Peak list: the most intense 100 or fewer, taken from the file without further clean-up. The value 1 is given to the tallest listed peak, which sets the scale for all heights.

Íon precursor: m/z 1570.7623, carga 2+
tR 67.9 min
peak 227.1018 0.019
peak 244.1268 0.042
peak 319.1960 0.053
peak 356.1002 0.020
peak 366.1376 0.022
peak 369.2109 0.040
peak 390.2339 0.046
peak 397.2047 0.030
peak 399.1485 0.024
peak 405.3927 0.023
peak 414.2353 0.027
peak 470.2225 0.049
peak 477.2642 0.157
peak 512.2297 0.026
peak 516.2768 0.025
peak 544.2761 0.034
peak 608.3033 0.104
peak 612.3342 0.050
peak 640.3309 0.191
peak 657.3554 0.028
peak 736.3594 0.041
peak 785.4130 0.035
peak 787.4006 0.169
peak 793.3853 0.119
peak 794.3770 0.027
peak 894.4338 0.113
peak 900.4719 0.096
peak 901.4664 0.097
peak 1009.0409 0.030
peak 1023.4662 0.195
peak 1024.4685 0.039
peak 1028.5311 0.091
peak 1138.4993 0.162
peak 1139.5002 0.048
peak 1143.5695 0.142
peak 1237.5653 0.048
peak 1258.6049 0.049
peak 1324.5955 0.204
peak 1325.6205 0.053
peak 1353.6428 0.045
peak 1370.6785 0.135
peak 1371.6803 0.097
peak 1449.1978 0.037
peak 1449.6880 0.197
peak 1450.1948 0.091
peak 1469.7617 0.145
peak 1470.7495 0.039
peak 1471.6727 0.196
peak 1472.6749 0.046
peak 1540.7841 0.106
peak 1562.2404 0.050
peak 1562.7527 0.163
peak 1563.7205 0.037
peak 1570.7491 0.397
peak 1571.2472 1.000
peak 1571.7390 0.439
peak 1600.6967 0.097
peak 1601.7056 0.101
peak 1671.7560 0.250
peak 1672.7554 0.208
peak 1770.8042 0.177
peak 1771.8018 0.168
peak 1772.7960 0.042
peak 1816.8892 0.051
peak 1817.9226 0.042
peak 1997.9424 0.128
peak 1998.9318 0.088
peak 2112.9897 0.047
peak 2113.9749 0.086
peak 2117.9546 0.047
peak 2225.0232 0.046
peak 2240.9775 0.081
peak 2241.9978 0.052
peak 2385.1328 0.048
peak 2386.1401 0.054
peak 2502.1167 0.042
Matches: {"KDPEGLFLQDNIVAEFSVDETGQMSATAK": "secure, 99%"}
Mods: none
Chemical formula: C136H214N34O49S
Calculated monoisotopic mass: 3139.5020 Da
Precursor mass error: +2.6 ppm
Cleavages seen: 22 of 28
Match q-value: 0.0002
Observed mass: 3139.510 Da
Order not fixed by the main ion series: K1-D2, P3-E4, G5-L6, N11-I12, T27-K29
Ion assignments:
mz,ion
319.1960,y3
390.2339,y4
477.2642,y5
608.3033,y6
736.3594,y7
793.3853,y8
894.4338,y9
1023.4662,y10
1138.4993,y11
1237.5653,y12
1324.5955,y13
1471.6727,y14
1600.6967,y15
1671.7560,y16
1770.8042,y17
1997.9424,y19
2112.9897,y20
1449.1978,y27^2+
244.1268,b2
470.2225,b4
640.3309,b6
787.4006,b7
900.4719,b8
1028.5311,b9
1143.5695,b10
1370.6785,b12
1469.7617,b13
1540.7841,b14
1816.8892,b16
227.1018,b2-NH3
1353.6428,b12-NH3
1258.6049,b23-NH3^2+
612.3342,a6
1562.2404,precursor-NH3^2+
1570.7491,precursor^2+
397.2047,internal PEGL
399.1485,internal DPEG
544.2761,internal PEGLF
657.3554,internal PEGLFL
1024.4685,y10 isotope
1139.5002,y11 isotope
1371.6803,b12 isotope
1472.6749,y14 isotope
1562.7527,precursor-NH3^2+ isotope
1571.2472,precursor^2+ isotope
1571.7390,precursor^2+ 2nd isotope
1601.7056,y15 isotope
1672.7554,y16 isotope
1771.8018,y17 isotope
1772.7960,y17 2nd isotope
1998.9318,y19 isotope

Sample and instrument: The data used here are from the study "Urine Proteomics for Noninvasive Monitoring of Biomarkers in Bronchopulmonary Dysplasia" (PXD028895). Taxon: Homo sapiens. Sample details: material: urine; time: within 72 hours of birth; extract: MStern Blotting tryptic digest. The peptides result from digestion with trypsin. Fragmentation was carried out by HCD, with Q Exactive as the instrument.